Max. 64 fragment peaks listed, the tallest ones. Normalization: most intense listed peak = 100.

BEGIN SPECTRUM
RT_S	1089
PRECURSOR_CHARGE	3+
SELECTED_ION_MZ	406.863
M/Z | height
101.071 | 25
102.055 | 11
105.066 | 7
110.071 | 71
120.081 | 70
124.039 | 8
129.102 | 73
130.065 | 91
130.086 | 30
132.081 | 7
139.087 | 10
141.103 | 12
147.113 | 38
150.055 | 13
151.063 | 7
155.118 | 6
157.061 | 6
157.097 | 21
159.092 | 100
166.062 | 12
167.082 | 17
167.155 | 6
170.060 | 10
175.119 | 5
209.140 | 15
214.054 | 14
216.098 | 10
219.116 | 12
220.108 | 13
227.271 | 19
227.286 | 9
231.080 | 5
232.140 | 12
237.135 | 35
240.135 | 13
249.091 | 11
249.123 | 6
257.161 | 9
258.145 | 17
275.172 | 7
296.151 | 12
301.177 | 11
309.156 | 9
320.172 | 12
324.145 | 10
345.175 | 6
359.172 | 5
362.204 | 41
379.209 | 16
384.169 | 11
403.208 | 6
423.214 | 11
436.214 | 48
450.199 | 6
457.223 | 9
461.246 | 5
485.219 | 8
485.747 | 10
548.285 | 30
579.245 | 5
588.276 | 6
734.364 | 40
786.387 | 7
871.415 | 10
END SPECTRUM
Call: TM(+15.99)VHWWSQK (prob. 99%)
Formula: C56H79N15O14S | Calculated mass: 1217.5652 Da | Backbone bonds with an ion: 7 of 8 | Observed mass: 1217.567 Da | Order not shown by the fragments: T1-M2
Annotation: y1 (147.113) | y2 (275.172) | y3 (362.204) | y4 (548.285) | y5 (734.364) | y6 (871.415) | y6^2 (436.214) | y7^2 (485.747) | b2 (249.091) | b4 (485.219) | y1-H2O (129.102) | y1-NH3 (130.086) | y2-H2O (257.161) | y2-NH3 (258.145) | y3-NH3 (345.175) | y5-NH3^2 (359.172) | b2-H2O (231.080) | a4 (457.223) | M(+15.99)VH internal (384.169) | VHW internal (423.214) | imm Q (101.071) | imm H (110.071) | imm W (159.092)

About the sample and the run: For digestion, trypsin was used. Peptides were fragmented with HCD.